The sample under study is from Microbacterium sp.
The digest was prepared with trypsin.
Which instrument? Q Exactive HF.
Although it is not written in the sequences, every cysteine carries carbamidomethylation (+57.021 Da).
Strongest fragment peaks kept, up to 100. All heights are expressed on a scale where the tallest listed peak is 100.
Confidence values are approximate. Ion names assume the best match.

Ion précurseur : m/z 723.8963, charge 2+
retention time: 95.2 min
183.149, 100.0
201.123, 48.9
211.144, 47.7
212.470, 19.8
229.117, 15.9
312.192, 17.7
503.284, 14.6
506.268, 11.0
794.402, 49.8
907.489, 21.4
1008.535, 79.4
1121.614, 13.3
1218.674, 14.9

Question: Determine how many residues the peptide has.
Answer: 12 residues.

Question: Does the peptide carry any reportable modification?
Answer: Modifications to report: none.

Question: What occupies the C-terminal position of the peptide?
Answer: K (lysine).

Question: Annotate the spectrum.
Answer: y4 503.284, y6 +YQ 794.402, y7 +I 907.489, y8 +T 1008.535, y9 +L 1121.614, y10 +P 1218.674, b2 +DL 229.117, a2 201.123, LP-CO internal 183.149, LP internal 211.144, PLT internal 312.192

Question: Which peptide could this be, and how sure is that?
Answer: DLPLTIYQIQDK (prob. 0.99)

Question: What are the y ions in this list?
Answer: y4, y6, y7, y8, y9 and y10.

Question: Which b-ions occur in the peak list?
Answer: b2.

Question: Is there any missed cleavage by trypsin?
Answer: Count: 0.

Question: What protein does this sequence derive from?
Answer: Proline--tRNA ligase (proS, A0A147F6R9, Microbacterium testaceum), residues 129 to 140 (other genes whose proteins hold it: 2).